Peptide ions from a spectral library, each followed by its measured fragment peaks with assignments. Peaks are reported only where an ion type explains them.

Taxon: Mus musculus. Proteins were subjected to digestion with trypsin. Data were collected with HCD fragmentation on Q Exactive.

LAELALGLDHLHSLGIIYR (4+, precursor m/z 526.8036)
157.13 93 <a2+>
173.09 14 <internal AE-CO>
175.12 13 <y1+>
185.13 59 <b2+>
199.18 11 <internal II-CO>
201.09 43 <internal AE>
215.14 34 <internal EL-CO>
227.17 8 <internal II>
243.13 24 <internal EL>
251.15 10 <internal HL>
296.16 11 <b3-H2O+>
314.17 55 <b3+>
423.20 7 <internal GLDH>
451.26 12 <y3+>
498.61 8 <y13+++>
604.85 34 <y10++>
621.37 64 <y5+>
662.36 12 <y11++>
734.45 13 <y6+>
738.41 30 <y13-H2O++>
747.41 100 <y13++>
803.95 60 <y14++>
821.49 42 <y7+>
839.47 85 <y15++>
896.02 14 <y16++>
958.54 75 <y8+>
1071.62 11 <y9+>
Est. probability: 99%